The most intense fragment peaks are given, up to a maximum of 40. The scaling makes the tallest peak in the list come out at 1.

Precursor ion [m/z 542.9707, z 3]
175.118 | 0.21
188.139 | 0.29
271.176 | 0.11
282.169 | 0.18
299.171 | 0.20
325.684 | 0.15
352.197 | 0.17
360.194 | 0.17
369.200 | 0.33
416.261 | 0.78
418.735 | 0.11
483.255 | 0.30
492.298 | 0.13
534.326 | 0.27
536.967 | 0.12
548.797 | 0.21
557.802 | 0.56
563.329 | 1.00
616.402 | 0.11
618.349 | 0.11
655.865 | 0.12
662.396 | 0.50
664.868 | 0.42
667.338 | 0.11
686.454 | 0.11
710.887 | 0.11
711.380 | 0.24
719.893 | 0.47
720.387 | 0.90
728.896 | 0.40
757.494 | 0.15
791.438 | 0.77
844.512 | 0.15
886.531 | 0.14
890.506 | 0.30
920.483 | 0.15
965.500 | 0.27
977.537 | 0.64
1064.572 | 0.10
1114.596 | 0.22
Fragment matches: 175.118 y1; 271.176 a2; 282.169 y5++; 299.171 b2; 325.684 b5++; 352.197 int TIH; 360.194 b6-H2O++; 369.200 b6++; 416.261 y4; 418.735 b7++; 483.255 b8++; 536.967 parent-H2O+++; 548.797 y10-H2O++; 557.802 y10++; 563.329 y5; 655.865 y12-H2O++; 662.396 y6; 664.868 y12++; 719.893 y13-H2O++; 720.387 y13-NH3++; 728.896 y13++; 791.438 y7; 890.506 y8; 965.500 b8; 977.537 y9; 1064.572 b9; 1114.596 y10
Plausible peptides:
1. [Carbamidomethyl]-IQTIHSVEVFGAIR - 65%
2. anything else - 35%
Observed mass: 1625.890 Da

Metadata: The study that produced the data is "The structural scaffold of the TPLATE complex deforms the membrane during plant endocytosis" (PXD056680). The analysed material came from Arabidopsis thaliana. The peptides result from digestion with trypsin.